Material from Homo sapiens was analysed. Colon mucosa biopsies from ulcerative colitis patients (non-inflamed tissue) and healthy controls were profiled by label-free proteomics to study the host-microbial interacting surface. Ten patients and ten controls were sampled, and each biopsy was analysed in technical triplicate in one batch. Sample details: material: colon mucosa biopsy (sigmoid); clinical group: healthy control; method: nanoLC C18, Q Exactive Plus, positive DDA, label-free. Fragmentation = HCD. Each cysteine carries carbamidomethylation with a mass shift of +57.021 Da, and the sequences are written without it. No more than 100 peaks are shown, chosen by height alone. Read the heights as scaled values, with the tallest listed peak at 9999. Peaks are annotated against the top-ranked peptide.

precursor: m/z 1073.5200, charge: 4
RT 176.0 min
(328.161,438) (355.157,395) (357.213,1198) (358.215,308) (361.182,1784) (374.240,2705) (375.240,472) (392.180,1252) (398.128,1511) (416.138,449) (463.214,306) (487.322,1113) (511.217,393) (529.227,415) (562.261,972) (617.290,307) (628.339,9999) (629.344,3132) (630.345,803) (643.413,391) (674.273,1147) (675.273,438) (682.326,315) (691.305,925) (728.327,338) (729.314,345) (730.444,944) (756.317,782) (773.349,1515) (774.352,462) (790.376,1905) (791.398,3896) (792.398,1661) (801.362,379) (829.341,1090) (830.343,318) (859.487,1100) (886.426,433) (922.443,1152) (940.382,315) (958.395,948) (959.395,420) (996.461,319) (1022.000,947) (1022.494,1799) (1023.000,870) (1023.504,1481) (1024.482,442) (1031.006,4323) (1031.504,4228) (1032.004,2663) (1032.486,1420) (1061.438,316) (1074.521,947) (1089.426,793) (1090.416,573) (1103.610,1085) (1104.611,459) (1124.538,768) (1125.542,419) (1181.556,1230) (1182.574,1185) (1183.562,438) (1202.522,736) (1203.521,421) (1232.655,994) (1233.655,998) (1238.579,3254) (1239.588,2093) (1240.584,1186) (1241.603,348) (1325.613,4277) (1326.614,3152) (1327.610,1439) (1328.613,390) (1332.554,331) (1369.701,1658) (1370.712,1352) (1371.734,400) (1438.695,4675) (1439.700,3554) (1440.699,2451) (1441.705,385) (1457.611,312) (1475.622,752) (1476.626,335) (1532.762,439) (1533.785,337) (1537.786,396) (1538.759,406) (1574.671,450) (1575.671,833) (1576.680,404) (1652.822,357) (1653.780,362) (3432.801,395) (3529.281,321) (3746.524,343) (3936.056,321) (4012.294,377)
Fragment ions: y3 (361.182), y6 (628.339), y7 (791.398), y8 (922.443), y10 (1124.538), y11 (1181.556), y12 (1238.579), y13 (1325.613), y14 (1438.695), b13-H2O(2+) (773.349), internal-KDL (357.213), internal-DLY (392.180), internal-KDL iso1 (358.215), y6 iso1 (629.344), y6 iso2 (630.345), y7 iso1 (792.398), y10 iso1 (1125.542), y12 iso1 (1239.588), y12 iso2 (1240.584), y13 iso1 (1326.614), y13 iso2 (1327.610), y13 iso3 (1328.613), y14 iso1 (1439.700), y14 iso2 (1440.699), y14 iso3 (1441.705)
Candidates: {"HETTFNSIMKCDVDIRKDLYANTVLSGGTTMYPGIADR isolated at M+1": "favoured", "HETTFN[Deamidated]SIMKCDVDIRKDLYANTVLSGGTTMYPGIADR": "outside chance", "HETTFNSIMKCDVDIRKDLYAN[Deamidated]TVLSGGTTMYPGIADR": "outside chance"}